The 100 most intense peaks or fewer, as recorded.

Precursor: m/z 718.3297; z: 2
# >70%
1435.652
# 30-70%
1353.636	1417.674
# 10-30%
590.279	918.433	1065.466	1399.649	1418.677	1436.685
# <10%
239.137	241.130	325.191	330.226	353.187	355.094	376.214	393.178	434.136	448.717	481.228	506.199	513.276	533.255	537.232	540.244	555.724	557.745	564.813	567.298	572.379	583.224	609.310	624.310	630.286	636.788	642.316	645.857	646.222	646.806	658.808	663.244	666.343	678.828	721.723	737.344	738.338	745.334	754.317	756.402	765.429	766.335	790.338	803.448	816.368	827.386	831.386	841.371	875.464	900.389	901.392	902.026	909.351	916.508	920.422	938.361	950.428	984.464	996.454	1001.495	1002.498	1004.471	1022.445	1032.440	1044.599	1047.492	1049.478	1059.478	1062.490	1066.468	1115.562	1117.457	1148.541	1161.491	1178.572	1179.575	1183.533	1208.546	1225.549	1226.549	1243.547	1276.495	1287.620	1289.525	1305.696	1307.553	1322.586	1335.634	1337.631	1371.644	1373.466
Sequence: EQIM[+15.9949]M[+31.9898]LEHTQK, very likely
Chemical formula: C58H98N16O22S2 | Precursor error: -2.4 ppm | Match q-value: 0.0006 | Neutral mass: 1434.645 Da | Order not fixed by the main ion series: E1-Q2, M5-L6
Interpreted peaks: y3 at 376.214, y4 at 513.276, y5 at 642.316, y7 at 918.433, y8 at 1065.466, y9 at 1178.572, b9 at 1161.491, b10 at 1289.525, y5-H2O at 624.310, b3-H2O at 353.187, b5-H2O at 663.244, b10-CH4SO at 1225.549, prec at 1435.652, y8 isotope at 1066.468, y9 isotope at 1179.575, b10-CH4SO isotope at 1226.549

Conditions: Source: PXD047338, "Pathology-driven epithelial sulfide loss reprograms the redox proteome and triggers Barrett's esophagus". The analysed material came from Homo sapiens. Sample conditions: material: esophageal biopsy. The protein sample was treated with trypsin for digestion. Source instrument: timsTOF Pro 2.